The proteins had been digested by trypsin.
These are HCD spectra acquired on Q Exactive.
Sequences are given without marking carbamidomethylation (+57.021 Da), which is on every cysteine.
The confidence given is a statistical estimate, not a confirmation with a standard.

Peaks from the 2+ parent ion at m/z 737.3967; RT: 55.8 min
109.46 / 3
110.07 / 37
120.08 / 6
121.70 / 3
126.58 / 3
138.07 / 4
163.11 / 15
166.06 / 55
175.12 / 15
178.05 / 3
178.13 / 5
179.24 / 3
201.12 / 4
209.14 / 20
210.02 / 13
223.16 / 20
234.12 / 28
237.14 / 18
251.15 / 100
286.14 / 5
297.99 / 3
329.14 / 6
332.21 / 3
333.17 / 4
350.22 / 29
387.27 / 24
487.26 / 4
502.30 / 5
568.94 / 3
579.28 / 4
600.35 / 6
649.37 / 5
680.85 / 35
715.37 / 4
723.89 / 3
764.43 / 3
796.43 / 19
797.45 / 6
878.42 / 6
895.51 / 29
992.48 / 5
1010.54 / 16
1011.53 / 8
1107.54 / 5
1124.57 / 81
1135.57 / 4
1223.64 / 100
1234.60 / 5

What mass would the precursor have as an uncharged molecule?
The m/z less the proton mass (1.00728), all multiplied by 2, is 1472.779 Da.

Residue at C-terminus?
R = arginine.

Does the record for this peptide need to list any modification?
No, none.

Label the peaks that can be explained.
251.15,b2
1223.64,y10
1124.57,y9
110.07,imm. H
680.85,y11^2
350.22,b3
895.51,y7
387.27,y3
223.16,a2
209.14,HV-CO internal
796.43,y6
237.14,HV internal
1010.54,y8
175.12,y1
120.08,imm. F
329.14,VND internal
649.37,y5
502.30,y4
1107.54,y9-NH3
579.28,b5
332.21,b3-H2O

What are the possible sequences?
1. IHVNDVFFDLVR, very high, 99%

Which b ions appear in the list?
b2, b3 and b5.